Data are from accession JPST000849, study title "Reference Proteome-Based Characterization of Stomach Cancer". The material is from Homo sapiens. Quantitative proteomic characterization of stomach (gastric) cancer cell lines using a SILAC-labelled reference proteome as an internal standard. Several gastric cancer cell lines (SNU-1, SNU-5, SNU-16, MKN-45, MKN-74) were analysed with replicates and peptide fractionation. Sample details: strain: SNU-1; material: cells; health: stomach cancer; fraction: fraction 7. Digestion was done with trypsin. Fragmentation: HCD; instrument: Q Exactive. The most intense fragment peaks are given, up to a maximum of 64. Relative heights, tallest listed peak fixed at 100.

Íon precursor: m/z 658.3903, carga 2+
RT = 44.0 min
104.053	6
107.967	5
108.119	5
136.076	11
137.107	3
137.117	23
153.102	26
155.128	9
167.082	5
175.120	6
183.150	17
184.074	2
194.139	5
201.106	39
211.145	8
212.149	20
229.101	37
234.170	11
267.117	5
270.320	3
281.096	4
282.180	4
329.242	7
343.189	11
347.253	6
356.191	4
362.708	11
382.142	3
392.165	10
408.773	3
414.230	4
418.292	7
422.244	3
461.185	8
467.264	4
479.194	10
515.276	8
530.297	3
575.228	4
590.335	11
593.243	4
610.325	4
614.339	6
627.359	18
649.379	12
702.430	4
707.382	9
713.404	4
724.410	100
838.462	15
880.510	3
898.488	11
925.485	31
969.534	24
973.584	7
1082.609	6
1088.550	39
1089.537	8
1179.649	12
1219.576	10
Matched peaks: 104.053 (immonium M), 137.117 (y1-H2O), 155.128 (y1), 194.139 (y2-H2O), 212.149 (y2), 234.170 (b2), 282.180 (internal PIA), 329.242 (b3-H2O), 343.189 (y3), 347.253 (b3), 356.191 (internal AGQV), 414.230 (y4), 418.292 (b4), 467.264 (internal PIAGQ), 515.276 (y5), 590.335 (y12++), 614.339 (y6), 649.379 (precursor-H2O++), 702.430 (b7), 713.404 (y7), 898.488 (y9), 969.534 (y10), 973.584 (b10), 1082.609 (y11), 1179.649 (y12)
Call: K(+8)PIAGQVVTAMGK(+8)
How sure: secure
Modified residues: a heavy SILAC label on K1 and a heavy SILAC label on K13 | Elemental formula: C45[13C]12H102N12[15N]4O16S | Error: -0.3 ppm | Share of listed intensity explained: 32% | Cleavages seen: 11 of 12 | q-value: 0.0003 | Precursor neutral mass: 1314.766 Da | Residues the ladder does not order: G5-Q6